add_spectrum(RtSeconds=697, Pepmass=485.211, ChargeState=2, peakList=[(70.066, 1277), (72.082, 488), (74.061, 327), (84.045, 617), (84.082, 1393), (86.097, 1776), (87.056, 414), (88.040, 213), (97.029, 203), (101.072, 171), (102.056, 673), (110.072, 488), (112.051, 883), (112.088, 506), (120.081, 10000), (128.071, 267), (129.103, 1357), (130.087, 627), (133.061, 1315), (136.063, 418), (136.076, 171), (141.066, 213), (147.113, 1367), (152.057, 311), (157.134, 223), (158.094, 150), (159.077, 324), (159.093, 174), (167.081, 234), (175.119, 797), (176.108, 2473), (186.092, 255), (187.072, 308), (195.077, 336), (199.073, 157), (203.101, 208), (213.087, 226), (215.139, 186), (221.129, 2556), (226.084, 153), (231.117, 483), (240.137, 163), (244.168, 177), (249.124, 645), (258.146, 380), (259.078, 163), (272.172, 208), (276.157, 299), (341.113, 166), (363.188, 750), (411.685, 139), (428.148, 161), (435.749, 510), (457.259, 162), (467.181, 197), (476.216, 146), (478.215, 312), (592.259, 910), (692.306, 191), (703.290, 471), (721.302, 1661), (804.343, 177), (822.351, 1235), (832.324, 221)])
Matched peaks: 147.11 y1 | 276.16 y2 | 363.19 y3 | 478.22 y4 | 592.26 y5 | 721.30 y6 | 822.35 y7 | 249.12 b2 | 129.10 y1-H2O | 130.09 y1-NH3 | 258.15 y2-H2O | 703.29 y6-H2O | 804.34 y7-H2O | 221.13 a2 | 74.06 imm(T) | 84.05 imm(E-H2O) | 84.08 imm(K-NH3) | 87.06 imm(N) | 88.04 imm(D) | 102.06 imm(E) | 120.08 imm(F)
Top candidate: FTENDSEK (0.99)
PTMs: none
Monoisotopic mass: 968.4087 Da
Bond coverage: 7 of 7
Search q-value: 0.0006
Protein match: Beta-catenin-like protein 1 (CTNNBL1, Q8WYA6)
Neutral mass: 968.407 Da
Stretches of unproven order: none

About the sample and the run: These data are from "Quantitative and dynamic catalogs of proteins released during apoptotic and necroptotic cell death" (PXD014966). The specimen is from Homo sapiens. Sample details: time: 3 h; method: label-free. The digesting enzyme was trypsin. Peptide fragmentation: HCD.